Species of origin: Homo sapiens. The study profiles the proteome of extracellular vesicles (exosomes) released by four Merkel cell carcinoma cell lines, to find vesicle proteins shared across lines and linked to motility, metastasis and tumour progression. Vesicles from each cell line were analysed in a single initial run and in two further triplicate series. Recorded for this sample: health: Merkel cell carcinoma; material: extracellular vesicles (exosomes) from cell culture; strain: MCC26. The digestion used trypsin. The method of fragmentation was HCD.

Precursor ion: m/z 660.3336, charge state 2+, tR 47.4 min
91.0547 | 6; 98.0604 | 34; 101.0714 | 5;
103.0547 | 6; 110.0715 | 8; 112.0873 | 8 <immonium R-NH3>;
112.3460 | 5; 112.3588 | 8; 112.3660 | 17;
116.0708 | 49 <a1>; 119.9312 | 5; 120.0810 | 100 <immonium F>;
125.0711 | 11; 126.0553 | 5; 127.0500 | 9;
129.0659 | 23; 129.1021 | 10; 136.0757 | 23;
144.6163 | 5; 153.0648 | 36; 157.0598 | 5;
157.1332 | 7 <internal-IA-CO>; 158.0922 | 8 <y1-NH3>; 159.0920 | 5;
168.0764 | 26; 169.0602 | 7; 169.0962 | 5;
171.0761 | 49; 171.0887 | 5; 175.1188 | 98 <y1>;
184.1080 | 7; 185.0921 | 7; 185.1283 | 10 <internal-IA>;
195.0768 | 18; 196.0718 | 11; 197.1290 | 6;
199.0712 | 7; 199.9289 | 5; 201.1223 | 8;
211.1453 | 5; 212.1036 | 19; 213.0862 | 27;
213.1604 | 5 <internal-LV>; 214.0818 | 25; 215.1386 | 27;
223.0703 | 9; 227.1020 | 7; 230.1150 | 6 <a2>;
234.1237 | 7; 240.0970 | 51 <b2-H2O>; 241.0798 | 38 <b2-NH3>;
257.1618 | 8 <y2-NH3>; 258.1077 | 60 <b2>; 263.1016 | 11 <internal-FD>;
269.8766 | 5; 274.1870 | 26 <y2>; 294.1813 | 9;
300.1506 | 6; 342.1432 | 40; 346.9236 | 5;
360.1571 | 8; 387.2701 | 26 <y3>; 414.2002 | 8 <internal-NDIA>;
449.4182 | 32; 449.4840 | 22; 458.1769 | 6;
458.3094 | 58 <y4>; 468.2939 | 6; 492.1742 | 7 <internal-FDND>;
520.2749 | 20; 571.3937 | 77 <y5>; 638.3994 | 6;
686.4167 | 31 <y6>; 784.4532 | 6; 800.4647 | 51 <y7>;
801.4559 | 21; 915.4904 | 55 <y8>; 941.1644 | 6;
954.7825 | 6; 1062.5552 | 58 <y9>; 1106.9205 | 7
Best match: [Acetyl]-TNFDNDIALVR
Certainty: 99%
Other possibilities: none
Calculated mass: 1318.6517 Da | Matched intensity: 54% | Neutral mass: 1318.653 Da | Residues the ladder does not order: T1-N2